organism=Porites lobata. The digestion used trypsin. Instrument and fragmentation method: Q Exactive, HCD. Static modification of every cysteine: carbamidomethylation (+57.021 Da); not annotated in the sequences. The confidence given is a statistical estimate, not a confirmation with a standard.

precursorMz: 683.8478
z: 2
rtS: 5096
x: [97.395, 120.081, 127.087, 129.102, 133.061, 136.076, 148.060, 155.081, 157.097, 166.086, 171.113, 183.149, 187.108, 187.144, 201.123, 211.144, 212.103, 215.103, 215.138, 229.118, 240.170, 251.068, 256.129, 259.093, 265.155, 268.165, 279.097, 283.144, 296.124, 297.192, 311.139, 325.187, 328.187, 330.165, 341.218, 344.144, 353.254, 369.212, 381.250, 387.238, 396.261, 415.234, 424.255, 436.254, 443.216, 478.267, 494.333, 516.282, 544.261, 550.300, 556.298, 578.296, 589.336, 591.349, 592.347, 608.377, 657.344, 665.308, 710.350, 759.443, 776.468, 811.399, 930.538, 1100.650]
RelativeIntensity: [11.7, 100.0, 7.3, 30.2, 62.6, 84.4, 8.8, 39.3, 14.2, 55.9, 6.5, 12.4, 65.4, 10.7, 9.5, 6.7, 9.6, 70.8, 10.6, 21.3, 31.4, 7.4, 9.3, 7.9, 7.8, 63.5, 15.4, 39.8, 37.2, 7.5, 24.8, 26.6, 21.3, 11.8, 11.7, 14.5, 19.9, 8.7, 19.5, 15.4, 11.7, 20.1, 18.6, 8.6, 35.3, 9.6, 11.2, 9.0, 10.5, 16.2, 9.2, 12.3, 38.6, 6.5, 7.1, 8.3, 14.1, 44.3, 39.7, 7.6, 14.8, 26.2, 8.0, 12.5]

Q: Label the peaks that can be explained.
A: 133.06 y1, 296.12 y2, 710.35 y6, 811.40 y7, 215.10 b2, 328.19 b3, 443.22 b4, 556.30 b5, 657.34 b6, 279.10 y2-17, 187.11 a2, 127.09 internal PG-28, 155.08 internal PG, 171.11 internal GI, 187.14 internal LT-28, 201.12 internal ID-28, 215.14 internal LT, 229.12 internal ID, 256.13 internal TPG, 268.17 internal PGI, 283.14 internal FY-28, 311.14 internal FY, 330.17 internal DLT, 369.21 internal LTPG, 415.23 internal PGIF, 578.30 internal PGIFY, 120.08 F immonium, 136.08 Y immonium

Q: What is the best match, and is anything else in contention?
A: DVIDLTPGIFYN (confident)